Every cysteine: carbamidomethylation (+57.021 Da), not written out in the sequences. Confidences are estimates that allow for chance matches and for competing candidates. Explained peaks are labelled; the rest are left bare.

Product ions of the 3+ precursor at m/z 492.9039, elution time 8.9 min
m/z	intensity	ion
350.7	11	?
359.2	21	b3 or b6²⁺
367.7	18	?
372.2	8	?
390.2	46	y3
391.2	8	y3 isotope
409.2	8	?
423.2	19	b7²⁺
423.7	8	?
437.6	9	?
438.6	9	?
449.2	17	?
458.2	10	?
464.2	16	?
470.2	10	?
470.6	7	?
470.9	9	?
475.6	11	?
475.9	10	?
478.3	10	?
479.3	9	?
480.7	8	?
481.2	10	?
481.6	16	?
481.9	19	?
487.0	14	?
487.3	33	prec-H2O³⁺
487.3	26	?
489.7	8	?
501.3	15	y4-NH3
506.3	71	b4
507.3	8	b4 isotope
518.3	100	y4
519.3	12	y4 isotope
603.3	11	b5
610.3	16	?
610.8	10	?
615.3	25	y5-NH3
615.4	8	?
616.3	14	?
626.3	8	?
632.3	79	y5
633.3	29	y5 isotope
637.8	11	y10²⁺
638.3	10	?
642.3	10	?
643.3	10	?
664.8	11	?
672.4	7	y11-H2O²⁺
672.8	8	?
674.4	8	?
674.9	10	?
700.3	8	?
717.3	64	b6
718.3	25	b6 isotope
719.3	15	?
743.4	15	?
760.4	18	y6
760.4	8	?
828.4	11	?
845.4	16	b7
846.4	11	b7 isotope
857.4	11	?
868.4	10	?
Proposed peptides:
* DSRFPNQNQTRN: 99%
Mods: none
Theoretical neutral mass: 1475.6866 Da
Precursor mass error: +2.2 ppm
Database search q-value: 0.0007
Protein's organism: Homo sapiens
Cleavage: one end was not made by the enzyme
Residues the ladder does not order: D1-S2, R3-F4, T10-N12

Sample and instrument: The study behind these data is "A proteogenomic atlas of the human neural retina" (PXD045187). Sample: Homo sapiens. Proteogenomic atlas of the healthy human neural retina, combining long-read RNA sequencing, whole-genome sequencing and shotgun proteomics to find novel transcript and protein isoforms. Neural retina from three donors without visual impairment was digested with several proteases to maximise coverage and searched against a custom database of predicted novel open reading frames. Sample conditions: material: neural retina; clinical group: healthy (no visual impairment). The enzyme used for digestion was chymotrypsin. Instrument = timsTOF Pro 2. Fragment m/z values are accurate only to about 0.5.